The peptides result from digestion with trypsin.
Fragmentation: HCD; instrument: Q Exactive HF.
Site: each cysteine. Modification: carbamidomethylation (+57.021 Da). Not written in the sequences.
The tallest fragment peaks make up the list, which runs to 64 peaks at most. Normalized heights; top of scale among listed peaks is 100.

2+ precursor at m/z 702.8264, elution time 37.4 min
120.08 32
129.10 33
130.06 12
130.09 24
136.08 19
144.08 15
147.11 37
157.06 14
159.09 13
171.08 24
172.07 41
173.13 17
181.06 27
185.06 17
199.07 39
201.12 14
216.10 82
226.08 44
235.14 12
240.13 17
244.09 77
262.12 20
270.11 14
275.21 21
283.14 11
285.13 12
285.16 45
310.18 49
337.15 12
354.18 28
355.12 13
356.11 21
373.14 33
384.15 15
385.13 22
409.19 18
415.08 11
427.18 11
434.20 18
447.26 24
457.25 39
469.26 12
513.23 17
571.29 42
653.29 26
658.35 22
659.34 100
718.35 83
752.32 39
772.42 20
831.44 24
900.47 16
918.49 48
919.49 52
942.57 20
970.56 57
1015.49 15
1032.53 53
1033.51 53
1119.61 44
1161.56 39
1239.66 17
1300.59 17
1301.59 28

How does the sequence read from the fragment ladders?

For the precursor at m/z 702.8264 in charge state 2+, the neutral mass is 1403.638 Da.

Reading the y ions from the C-terminus, with water plus a proton (19.018) as the start:
y1 147.11: +128.09 = K
y2 310.18: +163.07 = Y
y3 457.25: +147.07 = F
y4 571.29: +114.04 = N
y5 718.35: +147.06 = F
y6 831.44: +113.09 = L/I
y7 918.49: +87.05 = S
y8 1032.53: +114.04 = N
y9 1161.56: +129.03 = E
Remainder from the last y ion to MH+: 243.09 = a mass that would fit D + Q, or E + N, or G + W

b series, read from the N-terminus, starting from a proton (1.007):
b2 244.09: +243.08 = a mass that would fit D + Q, or E + N, or G + W
b3 373.14: +129.05 = E

From these steps alone: [gap 243.08]ENSLFNFYK. L is written for L/I.

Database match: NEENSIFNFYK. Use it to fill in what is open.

NE weighs 243.086, for the gap of 243.08.
Its calculated mass is 1403.636 Da, and the precursor gives 1403.638.

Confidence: very high, 99%
Identified fragments: 120.08 [F immonium] | 129.10 [y1-H2O] | 130.09 [y1-NH3] | 136.08 [Y immonium] | 147.11 [y1] | 173.13 [internal SI-CO] | 201.12 [internal SI] | 216.10 [a2] | 226.08 [b2-H2O] | 244.09 [b2] | 262.12 [internal FN] | 310.18 [y2] | 355.12 [b3-H2O] | 356.11 [b3-NH3] | 373.14 [b3] | 409.19 [internal FNF] | 457.25 [y3] | 571.29 [y4] | 718.35 [y5] | 831.44 [y6] | 900.47 [y7-H2O] | 918.49 [y7] | 919.49 [y7 isotope] | 1015.49 [y8-NH3] | 1032.53 [y8] | 1161.56 [y9]